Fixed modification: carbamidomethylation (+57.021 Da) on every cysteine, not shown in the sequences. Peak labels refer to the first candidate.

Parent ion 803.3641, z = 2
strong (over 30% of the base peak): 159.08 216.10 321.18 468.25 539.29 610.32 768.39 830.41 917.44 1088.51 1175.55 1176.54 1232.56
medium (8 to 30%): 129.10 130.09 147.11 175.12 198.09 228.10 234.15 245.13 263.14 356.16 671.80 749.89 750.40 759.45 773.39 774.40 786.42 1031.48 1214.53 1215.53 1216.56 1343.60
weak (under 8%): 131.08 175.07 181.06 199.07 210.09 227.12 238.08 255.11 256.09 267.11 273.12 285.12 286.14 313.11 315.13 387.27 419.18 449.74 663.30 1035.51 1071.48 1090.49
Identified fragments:
  129.10 y1-H2O
  130.09 y1-NH3
  131.08 a2
  147.11 y1
  159.08 b2
  175.07 internal SS
  198.09 internal SQ-H2O
  216.10 internal SQ
  228.10 b3-H2O
  234.15 y2
  255.11 internal SQG-H2O
  273.12 internal SQG
  321.18 y3
  356.16 b4-H2O
  468.25 y4
  539.29 y5
  610.32 y6
  671.80 y14-H2O++
  773.39 y7
  830.41 y8
  917.44 y9
  1031.48 y10
  1071.48 y11-NH3
  1088.51 y11
  1175.55 y12
  1215.53 y13-NH3
  1232.56 y13
  1343.60 y14-NH3
Suggested sequence: ASSQGSGNSGYAAFSSK 99%
Modified residues: none
Molecular formula: C66H100N20O27
Monoisotopic mass: 1604.7067 Da
Bonds covered: 14 of 16
Neutral mass: 1604.714 Da

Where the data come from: The sample originates from Arabidopsis thaliana. Experimental condition: strain: Col-0; genotype: wild type; material: seedlings (cotyledons); treatment: none (no lincomycin); time: 6 days after sowing; extract: soluble protein fraction. The protein sample was treated with trypsin for digestion. The peptides were measured on Q Exactive.